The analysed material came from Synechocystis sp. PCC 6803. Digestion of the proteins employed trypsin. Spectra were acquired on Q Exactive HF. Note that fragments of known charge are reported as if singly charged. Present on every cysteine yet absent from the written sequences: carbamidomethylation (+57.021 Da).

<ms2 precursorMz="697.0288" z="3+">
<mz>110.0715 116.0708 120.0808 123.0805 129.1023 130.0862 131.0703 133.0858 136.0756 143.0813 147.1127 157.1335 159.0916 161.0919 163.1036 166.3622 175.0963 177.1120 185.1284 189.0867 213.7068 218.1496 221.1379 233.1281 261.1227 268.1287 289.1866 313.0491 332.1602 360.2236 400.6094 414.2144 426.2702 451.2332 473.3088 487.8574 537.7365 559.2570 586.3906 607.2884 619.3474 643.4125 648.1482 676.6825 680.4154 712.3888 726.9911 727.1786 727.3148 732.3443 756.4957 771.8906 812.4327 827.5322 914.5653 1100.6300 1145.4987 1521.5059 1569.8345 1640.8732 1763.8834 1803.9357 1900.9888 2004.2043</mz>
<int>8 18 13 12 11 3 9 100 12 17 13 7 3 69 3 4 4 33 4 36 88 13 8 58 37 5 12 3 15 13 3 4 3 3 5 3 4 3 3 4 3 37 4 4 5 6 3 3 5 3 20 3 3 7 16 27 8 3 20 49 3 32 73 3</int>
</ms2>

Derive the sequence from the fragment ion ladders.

The uncharged mass of the precursor at m/z 697.0288 (3+) is 2088.065 Da.

Start at 19.018 (water plus a proton) and follow the y series from the C-terminus:
y1 147.1127: +128.0949 = K
y2 218.1496: +71.0369 = A
y3 289.1866: +71.0370 = A
y4 360.2236: +71.0370 = A
y5 473.3088: +113.0852 = L/I
y6 586.3906: +113.0818 = L/I
y7 643.4125: +57.0219 = G
y8 756.4957: +113.0832 = L/I
y9 827.5322: +71.0365 = A
y10 914.5653: +87.0331 = S
y? 1100.6300: +186.0647 = a gap consistent with W, or A + D, or E + G
y? 1569.8345: +469.2045 = a gap of unknown composition
y? 1640.8732: +71.0387 = A
y? 1803.9357: +163.0625 = Y
y? 1900.9888: +97.0531 = P
Going from the last y ion to the whole peptide (MH+): 188.08 = a gap consistent with S + T

Combined: {188.08}PYA{469.2045}{186.0647}SALGLLAAAK. These steps give only the mass of each gap. L is written for L/I.

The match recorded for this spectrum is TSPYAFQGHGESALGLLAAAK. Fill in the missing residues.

TS weighs 188.080, for the gap of 188.08.
FQGH weighs 469.207, for the gap of 469.2045.
GE weighs 186.064, for the gap of 186.0647.
The peptide's calculated mass is 2088.064 Da.

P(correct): 99%
Annotated peaks:
| m/z | ion |
|---|---|
| 1900.9888 | y19 |
| 161.0919 | a2 |
| 233.1281 | PY-CO internal |
| 1640.8732 | y17 |
| 643.4125 | y7 |
| 261.1227 | PY internal |
| 189.0867 | b2 |
| 1803.9357 | y18 |
| 1100.6300 | y12 |
| 1569.8345 | y16 |
| 756.4957 | y8 |
| 143.0813 | AA internal |
| 914.5653 | y10 |
| 332.1602 | PYA internal |
| 360.2236 | y4 |
| 218.1496 | y2 |
| 147.1127 | y1 |
| 120.0808 | immonium F |
| 289.1866 | y3 |
| 136.0756 | immonium Y |
| 129.1023 | y1-H2O |
| 110.0715 | immonium H |
| 157.1335 | AL-CO internal |
| 827.5322 | y9 |
| 473.3088 | y5 |
| 268.1287 | b3-H2O |
| 185.1284 | AL internal |
| 607.2884 | PYAFQ internal |
| 812.4327 | y17-NH3++ |
| 619.3474 | y13++ |
| 586.3906 | y6 |
| 130.0862 | y1-NH3 |